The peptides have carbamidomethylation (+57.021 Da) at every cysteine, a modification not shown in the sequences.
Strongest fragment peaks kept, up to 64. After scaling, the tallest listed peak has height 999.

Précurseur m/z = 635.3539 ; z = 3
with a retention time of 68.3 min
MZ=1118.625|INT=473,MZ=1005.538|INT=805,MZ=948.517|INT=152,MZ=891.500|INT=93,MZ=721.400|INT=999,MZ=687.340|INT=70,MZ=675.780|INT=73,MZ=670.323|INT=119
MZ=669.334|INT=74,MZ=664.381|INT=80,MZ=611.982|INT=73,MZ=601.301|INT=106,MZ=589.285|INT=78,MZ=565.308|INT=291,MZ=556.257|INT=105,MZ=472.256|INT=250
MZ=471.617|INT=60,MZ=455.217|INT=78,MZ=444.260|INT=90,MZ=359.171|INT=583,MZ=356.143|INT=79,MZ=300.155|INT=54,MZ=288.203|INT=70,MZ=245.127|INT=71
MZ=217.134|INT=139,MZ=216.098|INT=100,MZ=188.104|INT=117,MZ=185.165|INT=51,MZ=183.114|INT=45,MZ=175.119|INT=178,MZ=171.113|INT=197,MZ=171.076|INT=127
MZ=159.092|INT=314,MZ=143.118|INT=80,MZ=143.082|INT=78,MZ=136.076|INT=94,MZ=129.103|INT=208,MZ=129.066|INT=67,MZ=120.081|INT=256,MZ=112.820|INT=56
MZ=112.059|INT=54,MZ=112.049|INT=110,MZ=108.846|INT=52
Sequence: NTPFNIVLGGGLGVNYIR - near certain
Mods: none
Theoretical neutral mass: 1903.0316 Da
Mass error: +4.3 ppm
Intensity explained: 74%
Cleavages seen: 11 of 17
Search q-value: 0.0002
Source protein: Outer membrane protein beta-barrel domain-containing protein (TPE_2783, S5ZXK8)
Fragment assignments:
MZ=1118.625|INT=473 = y11,MZ=1005.538|INT=805 = y10,MZ=948.517|INT=152 = y9,MZ=891.500|INT=93 = y8,MZ=721.400|INT=999 = y6,MZ=687.340|INT=70 = b6,MZ=675.780|INT=73 = unknown,MZ=670.323|INT=119 = b6-NH3
MZ=669.334|INT=74 = b6-H2O,MZ=664.381|INT=80 = y5,MZ=611.982|INT=73 = unknown,MZ=601.301|INT=106 = unknown,MZ=589.285|INT=78 = unknown,MZ=565.308|INT=291 = y4,MZ=556.257|INT=105 = b5-H2O,MZ=472.256|INT=250 = internal PFNI
MZ=471.617|INT=60 = unknown,MZ=455.217|INT=78 = unknown,MZ=444.260|INT=90 = unknown,MZ=359.171|INT=583 = internal PFN,MZ=356.143|INT=79 = unknown,MZ=300.155|INT=54 = unknown,MZ=288.203|INT=70 = y2,MZ=245.127|INT=71 = internal PF
MZ=217.134|INT=139 = internal PF-CO,MZ=216.098|INT=100 = b2,MZ=188.104|INT=117 = a2,MZ=185.165|INT=51 = unknown,MZ=183.114|INT=45 = unknown,MZ=175.119|INT=178 = y1,MZ=171.113|INT=197 = internal LG,MZ=171.076|INT=127 = unknown
MZ=159.092|INT=314 = unknown,MZ=143.118|INT=80 = internal LG-CO,MZ=143.082|INT=78 = unknown,MZ=136.076|INT=94 = immonium Y,MZ=129.103|INT=208 = unknown,MZ=129.066|INT=67 = unknown,MZ=120.081|INT=256 = immonium F,MZ=112.820|INT=56 = unknown
MZ=112.059|INT=54 = unknown,MZ=112.049|INT=110 = unknown,MZ=108.846|INT=52 = unknown

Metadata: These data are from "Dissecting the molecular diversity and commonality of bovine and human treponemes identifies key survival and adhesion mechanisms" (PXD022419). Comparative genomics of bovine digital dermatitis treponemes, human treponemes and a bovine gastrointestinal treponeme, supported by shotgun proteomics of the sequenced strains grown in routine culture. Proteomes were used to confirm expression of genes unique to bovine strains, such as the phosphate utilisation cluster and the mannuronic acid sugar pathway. Sample details: organism: Treponema pedis; material: cell pellet. Proteins were digested with trypsin. Instrument used: Q Exactive.